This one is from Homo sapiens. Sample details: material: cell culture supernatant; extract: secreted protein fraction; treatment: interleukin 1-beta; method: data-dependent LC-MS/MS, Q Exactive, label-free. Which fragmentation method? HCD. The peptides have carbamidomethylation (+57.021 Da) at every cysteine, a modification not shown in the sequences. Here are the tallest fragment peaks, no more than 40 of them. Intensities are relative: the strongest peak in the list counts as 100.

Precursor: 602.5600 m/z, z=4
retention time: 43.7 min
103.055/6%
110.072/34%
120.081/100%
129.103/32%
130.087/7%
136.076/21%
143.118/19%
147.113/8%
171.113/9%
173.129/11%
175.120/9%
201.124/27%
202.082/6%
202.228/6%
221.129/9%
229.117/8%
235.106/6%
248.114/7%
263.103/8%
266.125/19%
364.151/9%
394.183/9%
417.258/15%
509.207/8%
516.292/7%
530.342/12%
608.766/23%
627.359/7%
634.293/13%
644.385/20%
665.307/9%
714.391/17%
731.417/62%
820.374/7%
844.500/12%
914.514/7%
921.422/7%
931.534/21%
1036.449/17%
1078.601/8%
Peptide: AGHQDKDTTFDLFSISNINRK [0.90]
Mods: none
Molecular formula: C104H163N31O35
Bond coverage: 12 of 20
Protein's organism: Homo sapiens
Observed mass: 2406.211 Da
Order not fixed by the main ion series: A1-H3, K6-D11, N19-R20
Fragment matches: 147.113 = y1 +K; 417.258 = y3 +NR; 530.342 = y4 +I; 644.385 = y5 +N; 731.417 = y6 +S; 844.500 = y7 +I; 931.534 = y8 +S; 1078.601 = y9 +F; 266.125 = b3 +AGH; 394.183 = b4 +Q; 509.207 = b5 +D; 608.766 = b11^2; 665.307 = b12^2 +L; 129.103 = y1-H2O; 130.087 = y1-NH3; 627.359 = y5-NH3; 714.391 = y6-NH3; 914.514 = y8-NH3; 248.114 = b3-H2O; 173.129 = internal SI-CO; 201.124 = internal SI; 202.082 = internal SN; 229.117 = internal DL; 235.106 = internal FS; 263.103 = internal FD; 364.151 = internal TFD; 110.072 = Imm-H; 120.081 = Imm-F